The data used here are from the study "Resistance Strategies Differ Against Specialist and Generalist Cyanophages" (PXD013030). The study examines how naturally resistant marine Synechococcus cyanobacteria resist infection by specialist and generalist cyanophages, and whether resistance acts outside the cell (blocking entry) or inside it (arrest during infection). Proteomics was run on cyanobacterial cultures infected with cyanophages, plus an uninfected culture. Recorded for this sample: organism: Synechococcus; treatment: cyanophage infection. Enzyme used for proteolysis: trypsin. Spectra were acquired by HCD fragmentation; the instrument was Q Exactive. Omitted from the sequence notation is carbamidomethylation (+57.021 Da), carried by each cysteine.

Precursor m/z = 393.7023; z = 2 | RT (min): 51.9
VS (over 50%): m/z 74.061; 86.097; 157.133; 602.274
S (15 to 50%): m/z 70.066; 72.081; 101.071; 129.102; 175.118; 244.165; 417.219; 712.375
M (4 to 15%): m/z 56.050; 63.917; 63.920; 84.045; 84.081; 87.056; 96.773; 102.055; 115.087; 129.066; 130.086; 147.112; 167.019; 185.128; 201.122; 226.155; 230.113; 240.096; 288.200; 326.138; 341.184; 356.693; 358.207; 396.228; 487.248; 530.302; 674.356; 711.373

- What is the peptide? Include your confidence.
  ALDENPK
ID confidence: confident, 99%

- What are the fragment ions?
  y1+ (147.112), y2+ (244.165), y3+ (358.207), y4+ (487.248), y5+ (602.274), b2+ (185.128), y1-H2O+ (129.102), y1-NH3+ (130.086), y2-H2O+ (226.155), y3-NH3+ (341.184), a2+ (157.133), immonium P (70.066), immonium E-H2O (84.045), immonium K-NH3 (84.081), immonium L/I (86.097), immonium N (87.056), immonium E (102.055)

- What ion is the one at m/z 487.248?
  Ion: y4+. m/z: 487.248. Corresponds to the last 4 residues (ENPK), charge 1+.

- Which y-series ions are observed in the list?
  y1, y2, y3, y4 and y5.

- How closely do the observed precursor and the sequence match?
  The theoretical m/z is 393.7032, which gives an error of -2.4 ppm.

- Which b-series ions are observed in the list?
  b2.